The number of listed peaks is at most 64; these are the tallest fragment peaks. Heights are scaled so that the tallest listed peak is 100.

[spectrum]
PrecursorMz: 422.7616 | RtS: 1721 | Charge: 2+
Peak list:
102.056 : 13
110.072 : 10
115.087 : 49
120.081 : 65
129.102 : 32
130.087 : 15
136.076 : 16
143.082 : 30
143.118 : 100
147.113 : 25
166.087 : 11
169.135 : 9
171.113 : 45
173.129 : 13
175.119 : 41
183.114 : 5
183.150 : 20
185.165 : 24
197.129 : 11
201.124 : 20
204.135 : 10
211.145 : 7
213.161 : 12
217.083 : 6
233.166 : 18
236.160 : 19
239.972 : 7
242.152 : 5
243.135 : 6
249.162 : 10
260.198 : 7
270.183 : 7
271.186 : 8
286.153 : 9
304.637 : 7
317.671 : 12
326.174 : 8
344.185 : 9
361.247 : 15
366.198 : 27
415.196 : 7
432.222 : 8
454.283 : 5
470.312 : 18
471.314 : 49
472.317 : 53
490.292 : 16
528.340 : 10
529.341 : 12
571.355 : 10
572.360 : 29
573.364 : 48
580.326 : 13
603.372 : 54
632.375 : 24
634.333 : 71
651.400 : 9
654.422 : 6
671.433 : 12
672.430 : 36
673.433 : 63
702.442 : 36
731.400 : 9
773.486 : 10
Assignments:
y1 +K	147.11
y2 +L	260.20
y3 +T	361.25
y4 +E	490.29
y5 +L	603.37
y6 +V	702.44
y7 +A	773.49
b2 +AA	143.08
b3 +V	242.15
y1-H2O	129.10
y1-NH3	130.09
a2	115.09
imm(E)	102.06
Putative IDs:
1) AAVLETLK, 0.99
PTMs: none
Formula: C38H69N9O12
Intensity explained: 22%
Cleavages seen: 7 of 7
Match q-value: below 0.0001
Protein match: Altered inheritance of mitochondria protein 23, mitochondrial (AIM23, P47015)
Taxon: Saccharomyces cerevisiae
Measured neutral mass: 843.509 Da

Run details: The sample was obtained from Saccharomyces cerevisiae. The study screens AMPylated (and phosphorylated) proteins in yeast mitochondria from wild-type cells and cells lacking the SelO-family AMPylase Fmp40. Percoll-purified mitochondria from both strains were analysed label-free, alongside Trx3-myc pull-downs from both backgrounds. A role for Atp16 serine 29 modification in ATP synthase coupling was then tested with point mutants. Protein cleavage by trypsin. Fragmented using HCD.